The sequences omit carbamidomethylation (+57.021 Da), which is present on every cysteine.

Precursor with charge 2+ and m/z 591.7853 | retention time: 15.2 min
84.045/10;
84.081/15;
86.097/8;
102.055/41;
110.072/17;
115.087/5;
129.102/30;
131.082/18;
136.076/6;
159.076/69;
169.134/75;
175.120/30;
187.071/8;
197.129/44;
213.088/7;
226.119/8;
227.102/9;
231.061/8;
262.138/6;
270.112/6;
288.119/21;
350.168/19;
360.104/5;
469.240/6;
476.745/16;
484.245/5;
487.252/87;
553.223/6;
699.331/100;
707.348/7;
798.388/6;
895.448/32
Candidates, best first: {"TGEPVPDPQDK": "near certain"}
Mods: none | Elemental formula: C50H79N13O20 | Monoisotopic mass: 1181.5564 Da | Error: -0.3 ppm | Explained intensity: 86% | Cleavages seen: 6 of 10 | Source protein: Peptidyl-prolyl cis-trans isomerase (CCNA_01653, A0A0H3C9Y1) | Residues: 212-222 | Measured neutral mass: 1181.556 Da | Stretches of unproven order: T1-G2, P6-D7, P8-Q9, D10-K11
Assignments:
y6 699.331
y4 487.252
PV-CO internal 169.134
b2 159.076
PV internal 197.129
imm(E) 102.055
y8 895.448
y1-H2O 129.102
b3 288.119
y6^2+ 350.168
a2 131.082
imm(K-NH3) 84.081
imm(E-H2O) 84.045
EP internal 227.102
GE internal 187.071
PQ internal 226.119
PD internal 213.088
PDPQD internal 553.223
y2 262.138
y7 798.388
y4-H2O 469.240
b3-H2O 270.112
b5 484.245

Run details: The sample analysed here came from Caulobacter vibrioides. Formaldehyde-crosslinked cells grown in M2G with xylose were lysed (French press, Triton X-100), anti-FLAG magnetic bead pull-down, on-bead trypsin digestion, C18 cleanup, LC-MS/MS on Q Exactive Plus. Experimental condition: strain: NA1000 derivative; material: cells; extract: anti-FLAG co-immunoprecipitation after formaldehyde crosslinking. enzyme=trypsin. Fragment spectra were generated by HCD and measured on Q Exactive Plus.